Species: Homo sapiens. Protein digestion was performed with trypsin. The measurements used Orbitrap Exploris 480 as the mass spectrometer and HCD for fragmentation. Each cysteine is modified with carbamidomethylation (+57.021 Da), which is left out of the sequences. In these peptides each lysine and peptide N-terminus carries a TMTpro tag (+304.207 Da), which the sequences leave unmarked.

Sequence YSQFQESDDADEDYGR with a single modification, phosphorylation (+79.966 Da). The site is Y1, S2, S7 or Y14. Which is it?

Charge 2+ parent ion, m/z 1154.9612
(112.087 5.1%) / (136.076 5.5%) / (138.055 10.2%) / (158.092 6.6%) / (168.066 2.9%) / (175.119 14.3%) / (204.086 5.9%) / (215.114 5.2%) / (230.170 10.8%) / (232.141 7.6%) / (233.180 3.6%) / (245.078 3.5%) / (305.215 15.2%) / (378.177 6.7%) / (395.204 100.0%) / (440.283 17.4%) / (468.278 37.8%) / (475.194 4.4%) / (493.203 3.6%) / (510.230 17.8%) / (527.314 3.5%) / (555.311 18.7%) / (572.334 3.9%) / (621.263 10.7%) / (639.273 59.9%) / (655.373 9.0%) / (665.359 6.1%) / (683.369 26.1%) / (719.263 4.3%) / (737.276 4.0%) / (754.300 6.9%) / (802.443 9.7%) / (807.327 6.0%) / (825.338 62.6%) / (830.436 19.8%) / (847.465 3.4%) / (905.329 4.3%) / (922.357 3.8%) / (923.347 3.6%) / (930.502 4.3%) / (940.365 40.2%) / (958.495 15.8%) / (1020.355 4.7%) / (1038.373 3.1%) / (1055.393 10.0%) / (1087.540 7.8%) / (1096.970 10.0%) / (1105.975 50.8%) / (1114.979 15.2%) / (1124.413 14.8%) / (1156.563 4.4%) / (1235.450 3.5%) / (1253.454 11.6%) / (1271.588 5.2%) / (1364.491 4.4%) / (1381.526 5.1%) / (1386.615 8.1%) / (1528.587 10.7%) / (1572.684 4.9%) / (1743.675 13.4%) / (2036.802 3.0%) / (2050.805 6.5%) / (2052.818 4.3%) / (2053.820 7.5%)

The peptide is YSQFQES(ph)DDADEDYGR, with the modification on S7. The assignment to S7 agrees with b2+ at 555.311, b3+ at 683.369 and b4+ at 830.436, while the assignment to S2 does not. Looking at b1+ at 468.278, b3+ at 683.369 and b4+ at 830.436, the match is with S7, not with Y1. Placement on S7 fits y3+ at 395.204, y5+ at 639.273 and y7+ at 825.338; placement on Y14 does not.

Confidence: confident
Ion assignments:
- y3+, 395.204
- y7+, 825.338
- y5+, 639.273
- precursor-H3PO4++, 1105.975
- y8+, 940.365
- b1+, 468.278
- b3+, 683.369
- b4+, 830.436
- b2+, 555.311
- y4+, 510.230
- a1+, 440.283
- b5+, 958.495
- intact tag, 305.215
- y10-H3PO4+, 1124.413
- y1+, 175.119
- y15-H3PO4+, 1743.675
- y11-H3PO4+, 1253.454
- y5-H2O+, 621.263
- y13-H3PO4+, 1528.587
- y9+, 1055.393
- a4+, 802.443
- a3+, 655.373
- b9-H3PO4+, 1386.615
- b6+, 1087.540
- y2+, 232.141
- y6+, 754.300
- y3-NH3+, 378.177
- y1-NH3+, 158.092
- b3-H2O+, 665.359
- y7-H2O+, 807.327
- immonium Y, 136.076
- b8-H3PO4+, 1271.588
- y2-NH3+, 215.114
- immonium R-NH3, 112.087
- y12-H3PO4+, 1381.526
- b11-H3PO4+, 1572.684
- b7-H3PO4+, 1156.563
- a5+, 930.502
- y6-NH3+, 737.276
- y8-H2O+, 922.357
- y8-NH3+, 923.347
- y4-NH3+, 493.203
- int DE, 245.078
- a2+, 527.314
- y9-NH3+, 1038.373